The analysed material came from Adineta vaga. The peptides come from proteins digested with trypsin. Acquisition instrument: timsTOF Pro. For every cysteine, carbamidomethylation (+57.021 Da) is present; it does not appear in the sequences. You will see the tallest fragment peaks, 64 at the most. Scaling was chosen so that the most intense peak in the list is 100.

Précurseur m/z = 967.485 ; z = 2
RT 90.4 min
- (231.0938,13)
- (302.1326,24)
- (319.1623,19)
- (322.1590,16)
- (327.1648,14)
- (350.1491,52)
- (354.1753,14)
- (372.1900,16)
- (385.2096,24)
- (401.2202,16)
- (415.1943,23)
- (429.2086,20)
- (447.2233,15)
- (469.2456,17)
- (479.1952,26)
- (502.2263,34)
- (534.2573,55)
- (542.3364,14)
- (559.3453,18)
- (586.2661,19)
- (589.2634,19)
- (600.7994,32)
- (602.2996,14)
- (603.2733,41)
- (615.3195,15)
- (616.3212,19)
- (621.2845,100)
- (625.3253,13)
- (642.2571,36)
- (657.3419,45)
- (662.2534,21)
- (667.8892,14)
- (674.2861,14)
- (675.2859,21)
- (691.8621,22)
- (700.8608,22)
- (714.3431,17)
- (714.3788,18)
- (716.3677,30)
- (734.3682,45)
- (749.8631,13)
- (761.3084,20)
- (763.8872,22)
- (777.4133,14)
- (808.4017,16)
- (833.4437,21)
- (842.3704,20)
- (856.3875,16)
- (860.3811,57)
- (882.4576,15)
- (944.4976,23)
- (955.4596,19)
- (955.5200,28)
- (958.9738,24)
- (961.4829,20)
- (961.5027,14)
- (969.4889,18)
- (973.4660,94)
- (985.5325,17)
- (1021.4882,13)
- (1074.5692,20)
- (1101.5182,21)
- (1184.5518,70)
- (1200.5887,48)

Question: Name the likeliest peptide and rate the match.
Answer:
1. VGLDCESVIQVLSSGAAQT | 99%

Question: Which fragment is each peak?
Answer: 231.0938 y2-NH3, 302.1326 y3-NH3, 319.1623 y3, 372.1900 y4-H2O, 385.2096 b4, 429.2086 y5-H2O, 447.2233 y5, 534.2573 y6, 603.2733 y7-H2O, 621.2845 y7, 674.2861 b6, 716.3677 y8-H2O, 734.3682 y8, 761.3084 b7, 833.4437 y9, 842.3704 b8-H2O, 860.3811 b8, 955.4596 b9-H2O, 958.9738 parent-NH3(2+), 961.5027 y10, 973.4660 b9, 1074.5692 y11, 1101.5182 b10, 1200.5887 b11

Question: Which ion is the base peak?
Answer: Ion y7 is the peak at m/z 621.2845: the last 7 residues (SSGAAQT), charge 1+.

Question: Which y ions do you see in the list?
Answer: y3, y5, y6, y7, y8, y9, y10 and y11.

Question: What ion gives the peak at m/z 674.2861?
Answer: The peak at m/z 674.2861 is assigned to b6, which represents the first 6 residues (VGLDCE), charge 1+.

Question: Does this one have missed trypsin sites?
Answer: There are none.